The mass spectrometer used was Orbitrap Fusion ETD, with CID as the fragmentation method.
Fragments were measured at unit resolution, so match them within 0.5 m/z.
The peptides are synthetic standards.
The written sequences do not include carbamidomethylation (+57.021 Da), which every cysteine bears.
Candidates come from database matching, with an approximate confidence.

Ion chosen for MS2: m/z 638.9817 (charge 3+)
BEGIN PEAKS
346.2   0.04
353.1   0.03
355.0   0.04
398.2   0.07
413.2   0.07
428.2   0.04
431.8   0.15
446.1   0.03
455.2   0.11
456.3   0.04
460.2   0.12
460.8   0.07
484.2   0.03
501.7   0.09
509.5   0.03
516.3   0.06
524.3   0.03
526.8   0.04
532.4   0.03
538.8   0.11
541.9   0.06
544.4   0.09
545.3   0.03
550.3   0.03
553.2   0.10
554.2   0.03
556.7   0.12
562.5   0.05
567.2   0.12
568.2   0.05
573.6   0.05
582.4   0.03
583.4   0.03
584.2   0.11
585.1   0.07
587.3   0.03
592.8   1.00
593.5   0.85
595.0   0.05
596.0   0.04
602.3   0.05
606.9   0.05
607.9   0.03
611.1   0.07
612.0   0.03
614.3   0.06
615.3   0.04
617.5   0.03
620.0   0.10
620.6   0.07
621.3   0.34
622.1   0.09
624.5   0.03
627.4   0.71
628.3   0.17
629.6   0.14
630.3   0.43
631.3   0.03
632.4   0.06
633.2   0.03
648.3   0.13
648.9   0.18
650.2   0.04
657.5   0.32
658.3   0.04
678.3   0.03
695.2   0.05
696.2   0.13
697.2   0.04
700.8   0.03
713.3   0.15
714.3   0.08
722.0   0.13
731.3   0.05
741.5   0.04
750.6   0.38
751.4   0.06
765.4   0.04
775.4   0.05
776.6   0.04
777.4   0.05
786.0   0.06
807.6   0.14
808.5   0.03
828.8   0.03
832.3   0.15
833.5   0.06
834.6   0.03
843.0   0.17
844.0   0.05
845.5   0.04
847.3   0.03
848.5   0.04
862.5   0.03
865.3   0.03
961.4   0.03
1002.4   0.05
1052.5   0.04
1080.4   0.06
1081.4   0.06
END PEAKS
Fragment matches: 765.4 is y7; 431.8 is y8^2 +P; 460.2 is y9^2 +G; 544.4 is y11^2 +PA; 592.8 is y12^2 +P; 657.5 is y13^2 +E; 722.0 is y14^2 +E; 750.6 is y15^2 +G; 807.6 is y16^2 +N; 538.8 is y16^3; 602.3 is b6; 731.3 is b7 +E; 648.3 is y13-18^2; 455.2 is b5-18; 456.3 is b5-18 iso1
Likeliest peptide: ETANGEEPPAGPPVSLHGR
Chance of being right: 0.99
Also possible: none in contention
PTMs: none
Elemental formula: C81H127N25O29
Monoisotopic mass: 1913.9232 Da
Precursor error: +0.1 ppm
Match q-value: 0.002
Measured neutral mass: 1913.923 Da
Order not shown by the fragments: E1-A3, P9-A10, P13-R19